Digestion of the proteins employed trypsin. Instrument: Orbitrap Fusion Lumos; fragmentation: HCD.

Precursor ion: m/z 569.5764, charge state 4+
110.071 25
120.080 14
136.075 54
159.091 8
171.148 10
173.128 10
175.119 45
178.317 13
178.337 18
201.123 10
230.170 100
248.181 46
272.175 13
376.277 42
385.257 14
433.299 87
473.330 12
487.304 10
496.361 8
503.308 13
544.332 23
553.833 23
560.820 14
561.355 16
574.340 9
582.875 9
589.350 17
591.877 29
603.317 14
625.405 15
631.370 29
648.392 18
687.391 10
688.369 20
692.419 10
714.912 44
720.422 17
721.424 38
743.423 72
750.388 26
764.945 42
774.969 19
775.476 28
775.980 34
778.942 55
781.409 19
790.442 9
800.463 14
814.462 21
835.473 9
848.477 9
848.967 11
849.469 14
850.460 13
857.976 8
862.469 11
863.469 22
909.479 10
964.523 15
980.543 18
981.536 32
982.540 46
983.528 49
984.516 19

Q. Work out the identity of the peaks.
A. 376.277 = y1 | 433.299 = y2 | 561.355 = y3 | 648.392 = y4 | 496.361 = b4 | 625.405 = b5 | 591.877 = b8(2+) | 714.912 = b10(2+) | 743.423 = b11(2+) | 778.942 = b12(2+) | 814.462 = b13(2+) | 857.976 = b14(2+) | 544.332 = y3-17 | 631.370 = y4-17 | 582.875 = b8-18(2+) | 848.967 = b14-18(2+) | 849.469 = b14-17(2+) | 687.391 = int EAEK[TMT6plex] | 230.170 = tag ion

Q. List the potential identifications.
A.
1) RIILEAEK[TMT6plex]MDGAASQGK[TMT6plex] 0.99

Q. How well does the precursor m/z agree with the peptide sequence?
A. The expected m/z is 569.5766, making the error -0.3 ppm.

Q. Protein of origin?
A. GTP-binding protein Rheb (RHEB, Q15382), residues 162 to 178.

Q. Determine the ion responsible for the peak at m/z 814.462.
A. The peak at m/z 814.462 is assigned to b13(2+), which represents the first 13 residues (RIILEAEKMDGAA), charge 2+.

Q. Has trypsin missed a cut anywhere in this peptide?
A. The missed-cleavage count is 2, with no cut after R1 and K8.